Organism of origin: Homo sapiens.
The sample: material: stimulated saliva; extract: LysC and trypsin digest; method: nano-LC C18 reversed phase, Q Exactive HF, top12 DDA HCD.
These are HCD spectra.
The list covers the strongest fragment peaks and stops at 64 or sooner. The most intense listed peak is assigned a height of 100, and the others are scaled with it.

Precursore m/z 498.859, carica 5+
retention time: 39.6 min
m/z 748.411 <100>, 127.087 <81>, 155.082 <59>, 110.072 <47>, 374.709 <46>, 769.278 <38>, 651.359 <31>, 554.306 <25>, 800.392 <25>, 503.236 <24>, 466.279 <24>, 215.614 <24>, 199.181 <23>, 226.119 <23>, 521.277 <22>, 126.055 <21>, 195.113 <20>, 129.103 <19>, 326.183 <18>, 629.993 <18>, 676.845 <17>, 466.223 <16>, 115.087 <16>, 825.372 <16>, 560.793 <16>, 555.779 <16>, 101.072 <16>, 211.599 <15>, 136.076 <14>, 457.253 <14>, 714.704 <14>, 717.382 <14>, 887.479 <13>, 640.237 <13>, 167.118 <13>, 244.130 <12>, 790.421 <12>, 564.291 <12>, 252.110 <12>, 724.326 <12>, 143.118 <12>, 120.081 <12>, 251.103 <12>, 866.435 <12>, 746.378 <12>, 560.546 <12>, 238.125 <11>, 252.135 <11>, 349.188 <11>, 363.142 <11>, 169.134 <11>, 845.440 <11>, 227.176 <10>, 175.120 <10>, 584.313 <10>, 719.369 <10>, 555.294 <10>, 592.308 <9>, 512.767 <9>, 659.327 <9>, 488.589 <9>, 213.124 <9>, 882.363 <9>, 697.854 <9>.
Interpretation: GPPPPQGKPQGPPQQGGHPPPPQGR - 90%
Chemical formula: C110H168N36O31
Monoisotopic mass: 2489.2676 Da
Backbone bonds with an ion: 12 of 24
Protein's organism: Homo sapiens
Neutral mass: 2489.259 Da
Order not fixed by the main ion series: G1-P2, P5-K8, P9-G11, P13-Q14, Q15-H18, P22-G24
Peak assignments:
Q immonium: 101.072
H immonium: 110.072
a2: 127.087
b2: 155.082
int PP-CO: 167.118
y1: 175.120
int PP: 195.113
int PQ: 226.119
int GGH: 252.110
b3: 252.135
y6²⁺: 326.183
b4: 349.188
y7²⁺: 374.709
y4: 457.253
b11-NH3²⁺: 512.767
b11²⁺: 521.277
y5: 554.306
y11-NH3²⁺: 555.779
y11²⁺: 564.291
y6: 651.359
y13²⁺: 676.845
y21³⁺: 714.704
y7: 748.411
y17²⁺: 866.435